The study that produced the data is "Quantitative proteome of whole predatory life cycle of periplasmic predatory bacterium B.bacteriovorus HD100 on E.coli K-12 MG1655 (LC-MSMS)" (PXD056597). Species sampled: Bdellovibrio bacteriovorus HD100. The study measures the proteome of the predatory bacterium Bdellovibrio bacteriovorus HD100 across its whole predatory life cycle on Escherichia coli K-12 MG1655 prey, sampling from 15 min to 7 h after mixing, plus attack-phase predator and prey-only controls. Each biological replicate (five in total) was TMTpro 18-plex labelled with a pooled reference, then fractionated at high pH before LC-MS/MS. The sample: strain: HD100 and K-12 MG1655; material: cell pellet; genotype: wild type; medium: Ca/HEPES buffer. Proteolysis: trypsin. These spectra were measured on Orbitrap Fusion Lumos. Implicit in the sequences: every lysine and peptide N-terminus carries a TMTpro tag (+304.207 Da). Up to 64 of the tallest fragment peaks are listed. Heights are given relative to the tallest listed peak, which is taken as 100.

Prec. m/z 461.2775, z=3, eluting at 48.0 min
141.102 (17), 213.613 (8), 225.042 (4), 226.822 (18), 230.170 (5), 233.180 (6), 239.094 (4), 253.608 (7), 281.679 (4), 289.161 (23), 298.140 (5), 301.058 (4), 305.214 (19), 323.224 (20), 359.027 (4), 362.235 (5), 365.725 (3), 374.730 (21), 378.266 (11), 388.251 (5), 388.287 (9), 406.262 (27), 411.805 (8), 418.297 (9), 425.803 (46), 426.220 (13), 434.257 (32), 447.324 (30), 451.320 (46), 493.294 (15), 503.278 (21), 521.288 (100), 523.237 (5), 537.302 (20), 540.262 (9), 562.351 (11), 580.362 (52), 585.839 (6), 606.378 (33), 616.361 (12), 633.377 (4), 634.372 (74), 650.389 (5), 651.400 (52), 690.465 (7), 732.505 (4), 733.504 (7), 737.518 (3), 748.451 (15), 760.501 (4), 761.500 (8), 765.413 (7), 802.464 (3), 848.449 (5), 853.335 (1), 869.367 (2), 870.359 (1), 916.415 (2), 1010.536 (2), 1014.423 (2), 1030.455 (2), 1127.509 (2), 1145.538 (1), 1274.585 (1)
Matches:
1) ESLPAEK - almost certain
Modifications: only the fixed ones; Share of listed intensity explained: 60%; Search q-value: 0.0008; Precursor neutral mass: 1380.811 Da; Residues whose order the peaks leave open: none
Labelled peaks:
141.102 17 ?
213.613 8 ?
225.042 4 ?
226.822 18 ?
230.170 5 ?
233.180 6 ?
239.094 4 ?
253.608 7 ?
281.679 4 y2-H2O^2
289.161 23 ?
298.140 5 int PAE
301.058 4 ?
305.214 19 cleaved tag
323.224 20 ?
359.027 4 ?
362.235 5 ?
365.725 3 y4-H2O^2
374.730 21 y4^2
378.266 11 ?
388.251 5 ?
388.287 9 ?
406.262 27 a1
411.805 8 ?
418.297 9 ?
425.803 46 ?
426.220 13 ?
434.257 32 b1
447.324 30 ?
451.320 46 y1
493.294 15 a2
503.278 21 b2-H2O
521.288 100 b2
523.237 5 ?
537.302 20 ?
540.262 9 ?
562.351 11 y2-H2O
580.362 52 y2
585.839 6 ?
606.378 33 a3
616.361 12 b3-H2O
633.377 4 ?
634.372 74 b3
650.389 5 ?
651.400 52 y3
690.465 7 ?
732.505 4 ?
733.504 7 ?
737.518 3 ?
748.451 15 y4
760.501 4 ?
761.500 8 ?
765.413 7 ?
802.464 3 b5
848.449 5 ?
853.335 1 ?
869.367 2 ?
870.359 1 ?
916.415 2 ?
1010.536 2 ?
1014.423 2 ?
1030.455 2 ?
1127.509 2 ?
1145.538 1 ?
1274.585 1 ?